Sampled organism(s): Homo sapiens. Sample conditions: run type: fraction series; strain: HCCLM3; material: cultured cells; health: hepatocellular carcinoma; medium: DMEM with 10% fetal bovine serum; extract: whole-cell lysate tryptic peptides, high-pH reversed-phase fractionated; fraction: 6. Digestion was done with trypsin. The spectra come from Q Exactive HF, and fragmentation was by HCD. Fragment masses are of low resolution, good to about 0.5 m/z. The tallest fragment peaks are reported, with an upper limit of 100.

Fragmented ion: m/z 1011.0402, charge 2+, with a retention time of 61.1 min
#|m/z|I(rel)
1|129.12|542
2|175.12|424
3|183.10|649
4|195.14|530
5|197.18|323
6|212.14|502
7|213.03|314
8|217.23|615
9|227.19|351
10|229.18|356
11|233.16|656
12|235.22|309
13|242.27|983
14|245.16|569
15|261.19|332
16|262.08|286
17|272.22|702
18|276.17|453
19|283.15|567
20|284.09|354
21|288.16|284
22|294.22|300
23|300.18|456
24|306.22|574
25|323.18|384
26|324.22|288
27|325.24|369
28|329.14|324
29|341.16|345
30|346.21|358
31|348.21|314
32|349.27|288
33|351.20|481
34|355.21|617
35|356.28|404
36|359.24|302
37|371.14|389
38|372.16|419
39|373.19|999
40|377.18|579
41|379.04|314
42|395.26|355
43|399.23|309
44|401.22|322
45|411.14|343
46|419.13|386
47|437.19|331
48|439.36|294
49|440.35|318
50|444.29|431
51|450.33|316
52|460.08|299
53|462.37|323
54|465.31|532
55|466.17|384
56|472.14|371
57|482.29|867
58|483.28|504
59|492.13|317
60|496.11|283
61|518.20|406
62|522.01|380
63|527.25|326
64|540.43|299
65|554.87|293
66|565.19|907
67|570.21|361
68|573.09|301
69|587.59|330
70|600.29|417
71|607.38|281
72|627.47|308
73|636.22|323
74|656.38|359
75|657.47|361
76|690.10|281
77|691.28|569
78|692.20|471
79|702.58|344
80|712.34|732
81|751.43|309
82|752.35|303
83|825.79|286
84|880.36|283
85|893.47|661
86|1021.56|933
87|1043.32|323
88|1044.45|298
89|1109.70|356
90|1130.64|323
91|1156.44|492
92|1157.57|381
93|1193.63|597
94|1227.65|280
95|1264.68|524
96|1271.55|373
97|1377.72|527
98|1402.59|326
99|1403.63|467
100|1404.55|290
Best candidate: PFQVTALAGDQPSVQPPLR (prob. 99%)
Molecular formula: C91H145N25O27; Error: -4.1 ppm; Cleavages seen: 10 of 18; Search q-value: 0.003; Protein match: Filamin-A (FLNA, P21333); Residues: 1735-1753; Taxon: Homo sapiens; Order not fixed by the main ion series: P1-F2, V4-A6, G9-D10, P12-Q15
Identified fragments:
b3: 373.19
y9: 1021.56
y4: 482.29
y8: 893.47
b3-H2O: 355.21
y11: 1193.63
b2: 245.16
y13: 1377.72
y12: 1264.68
y1: 175.12
y2: 288.16